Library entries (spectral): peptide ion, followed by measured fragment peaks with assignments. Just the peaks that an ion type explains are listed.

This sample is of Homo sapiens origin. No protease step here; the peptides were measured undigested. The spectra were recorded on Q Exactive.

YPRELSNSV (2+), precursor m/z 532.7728
| 947.459 | 500 | = b8+
| 929.446 | 271 | = b8-H2O+
| 919.463 | 242 | = a8+
| 901.470 | 196 | = y8+
| 884.445 | 427 | = y8-NH3+
| 860.423 | 1000 | = b7+
| 843.400 | 90 | = b7-NH3+
| 842.414 | 120 | = b7-H2O+
| 832.428 | 144 | = a7+
| 804.420 | 72 | = y7+
| 787.396 | 70 | = y7-NH3+
| 746.378 | 458 | = b6+
| 728.373 | 199 | = b6-H2O+
| 697.360 | 99 | = internal PRELSN
| 659.351 | 287 | = b5+
| 631.356 | 203 | = a5+
| 583.322 | 64 | = internal PRELS
| 546.266 | 90 | = b4+
| 524.255 | 111 | = p-NH3++
| 451.236 | 42 | = y8++
| 417.223 | 40 | = b3+
| 301.150 | 41 | = y3-H2O+
| 254.161 | 49 | = internal PR
| 233.128 | 42 | = a2+
| 205.118 | 350 | = y2+
| 202.082 | 90 | = internal SN
| 187.107 | 79 | = y2-H2O+
| 136.076 | 464 | = imm Y
Estimated probability: 99%